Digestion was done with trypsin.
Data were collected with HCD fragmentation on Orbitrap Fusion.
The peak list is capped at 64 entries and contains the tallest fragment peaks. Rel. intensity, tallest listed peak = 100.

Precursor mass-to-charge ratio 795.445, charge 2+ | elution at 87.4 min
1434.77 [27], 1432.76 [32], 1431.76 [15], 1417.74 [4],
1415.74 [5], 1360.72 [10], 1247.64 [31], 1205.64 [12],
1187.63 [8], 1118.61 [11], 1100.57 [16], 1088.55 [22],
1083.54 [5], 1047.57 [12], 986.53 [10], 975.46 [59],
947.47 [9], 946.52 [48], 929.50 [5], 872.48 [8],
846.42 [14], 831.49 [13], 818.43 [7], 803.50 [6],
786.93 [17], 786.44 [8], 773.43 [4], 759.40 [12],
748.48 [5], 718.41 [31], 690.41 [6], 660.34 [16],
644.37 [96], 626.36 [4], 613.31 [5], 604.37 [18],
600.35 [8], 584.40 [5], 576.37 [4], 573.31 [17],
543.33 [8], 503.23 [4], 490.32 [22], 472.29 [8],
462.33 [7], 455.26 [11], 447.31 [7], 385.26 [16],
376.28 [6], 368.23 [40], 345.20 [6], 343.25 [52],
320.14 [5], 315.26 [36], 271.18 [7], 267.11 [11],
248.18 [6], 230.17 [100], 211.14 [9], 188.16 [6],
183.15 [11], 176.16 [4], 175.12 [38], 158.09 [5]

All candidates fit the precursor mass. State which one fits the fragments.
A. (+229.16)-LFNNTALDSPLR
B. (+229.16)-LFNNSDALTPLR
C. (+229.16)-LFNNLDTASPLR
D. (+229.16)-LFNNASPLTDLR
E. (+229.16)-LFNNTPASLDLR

It's C: (+229.16)-LFNNLDTASPLR. b and y ions matched to peaks: 13 for A, 11 for B, 19 for C, 9 for D and 9 for E.

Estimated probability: 99%
Ion assignments: 175.12 = y1; 385.26 = y3; 472.29 = y4; 543.33 = y5; 644.37 = y6; 759.40 = y7; 872.48 = y8; 986.53 = y9; 1100.57 = y10; 1247.64 = y11; 343.25 = b1; 490.32 = b2; 604.37 = b3; 718.41 = b4; 831.49 = b5; 946.52 = b6; 1047.57 = b7; 1118.61 = b8; 1205.64 = b9; 158.09 = y1-NH3; 271.18 = y2-NH3; 368.23 = y3-NH3; 455.26 = y4-NH3; 626.36 = y6-H2O; 1083.54 = y10-NH3; 929.50 = b6-NH3; 1187.63 = b9-H2O; 315.26 = a1; 462.33 = a2; 576.37 = a3; 690.41 = a4; 803.50 = a5; 786.44 = p-H2O++; 786.93 = p-NH3++; 183.15 = PL-CO internal; 211.14 = PL internal; 230.17 = intact tag